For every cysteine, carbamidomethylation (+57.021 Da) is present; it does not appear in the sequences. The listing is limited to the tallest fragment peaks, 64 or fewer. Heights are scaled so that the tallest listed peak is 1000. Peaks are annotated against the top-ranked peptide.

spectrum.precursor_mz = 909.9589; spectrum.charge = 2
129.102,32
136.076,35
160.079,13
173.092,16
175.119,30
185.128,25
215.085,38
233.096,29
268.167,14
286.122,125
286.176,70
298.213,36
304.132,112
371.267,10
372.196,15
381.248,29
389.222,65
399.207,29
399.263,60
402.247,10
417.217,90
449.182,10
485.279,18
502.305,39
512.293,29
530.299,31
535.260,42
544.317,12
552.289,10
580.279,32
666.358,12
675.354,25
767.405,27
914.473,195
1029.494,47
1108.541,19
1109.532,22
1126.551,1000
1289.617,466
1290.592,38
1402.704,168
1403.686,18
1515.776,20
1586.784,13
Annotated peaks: 175.119 y1+ +R | 402.247 y3+ +NI | 666.358 y5+ +TY | 767.405 y6+ +T | 914.473 y7+ +F | 1029.494 y8+ +D | 1126.551 y9+ +P | 1289.617 y10+ +Y | 1402.704 y11+ +L | 1515.776 y12+ +L | 233.096 b2+ +MT | 304.132 b3+ +A | 417.217 b4+ +L | 530.299 b5+ +L | 1108.541 y9-H2O+ | 1109.532 y9-NH3+ | 215.085 b2-H2O+ | 286.122 b3-H2O+ | 399.207 b4-H2O+ | 512.293 b5-H2O+ | 675.354 b6-H2O+ | 389.222 a4+ | 502.305 a5+ | 173.092 int. TA | 185.128 int. AL | 268.167 int. TAL-H2O | 286.176 int. TAL | 298.213 int. ALL | 399.263 int. TALL | 136.076 imm Y
Candidate sequences:
- MTALLYPDFTTYNIR, near certain
Mods: none | Explained intensity: 91% | Cleavages seen: 11 of 14 | From protein: Arrestin-like N-terminal domain-containing protein (SMACR_06954, A0A8S8ZDL0) | Position in protein: 444-458 | Precursor neutral mass: 1817.903 Da

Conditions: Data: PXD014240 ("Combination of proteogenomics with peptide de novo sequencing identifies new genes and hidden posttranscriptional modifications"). Sample origin: Sordaria macrospora. Sample details: strain: R19027 (wild type); genotype: wild type; genome: PRJNA391581; material: mycelium; time: 7 days; medium: BMM liquid medium; method: trypsin digestion, pH 8. The protease here was trypsin.